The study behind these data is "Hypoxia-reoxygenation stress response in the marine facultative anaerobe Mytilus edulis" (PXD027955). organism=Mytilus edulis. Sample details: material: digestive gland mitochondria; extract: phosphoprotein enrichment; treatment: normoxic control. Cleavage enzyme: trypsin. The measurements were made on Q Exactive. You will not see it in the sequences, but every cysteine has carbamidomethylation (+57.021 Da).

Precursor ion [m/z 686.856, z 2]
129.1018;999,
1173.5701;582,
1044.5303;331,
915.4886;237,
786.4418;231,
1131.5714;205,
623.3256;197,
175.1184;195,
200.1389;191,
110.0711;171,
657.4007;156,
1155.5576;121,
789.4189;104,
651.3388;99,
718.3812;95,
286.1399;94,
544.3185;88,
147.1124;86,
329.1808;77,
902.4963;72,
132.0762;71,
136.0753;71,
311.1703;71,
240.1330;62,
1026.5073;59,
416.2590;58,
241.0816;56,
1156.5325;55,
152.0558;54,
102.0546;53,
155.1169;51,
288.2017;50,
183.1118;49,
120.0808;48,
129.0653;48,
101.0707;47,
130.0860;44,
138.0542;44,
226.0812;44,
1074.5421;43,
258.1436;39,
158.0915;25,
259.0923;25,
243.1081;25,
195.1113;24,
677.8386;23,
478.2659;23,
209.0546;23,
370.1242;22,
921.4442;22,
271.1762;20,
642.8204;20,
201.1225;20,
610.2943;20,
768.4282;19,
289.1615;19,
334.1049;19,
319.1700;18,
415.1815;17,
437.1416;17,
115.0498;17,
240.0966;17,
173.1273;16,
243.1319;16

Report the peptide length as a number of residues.
Residues: 11.

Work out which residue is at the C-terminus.
Arginine, written R.

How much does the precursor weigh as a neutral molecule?
1371.697 Da. Working: subtract the proton mass 1.00728 from the m/z, then multiply by 2.

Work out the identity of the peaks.
y1+	175.1184
y2+	288.2017
y3+	416.2590
y4+	544.3185
y5+	657.4007
y6+	786.4418
y7+	915.4886
y8+	1044.5303
y9+	1173.5701
y10++	651.3388
b2+	200.1389
b3+	329.1808
y1-NH3+	158.0915
y2-NH3+	271.1762
y6-H2O+	768.4282
y9-H2O+	1155.5576
y10-NH3++	642.8204
b2-NH3+	183.1118
b3-H2O+	311.1703
internal KE-H2O	240.1330
internal EE-H2O	241.0816
internal EL	243.1319
internal KE	258.1436
internal EE	259.0923
imm Q	101.0707
imm E	102.0546

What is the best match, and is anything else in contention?
* AKEEEELQQLR, probability 99%

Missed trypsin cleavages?
1; cleavage was missed after K2.

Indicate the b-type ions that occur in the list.
b2 and b3.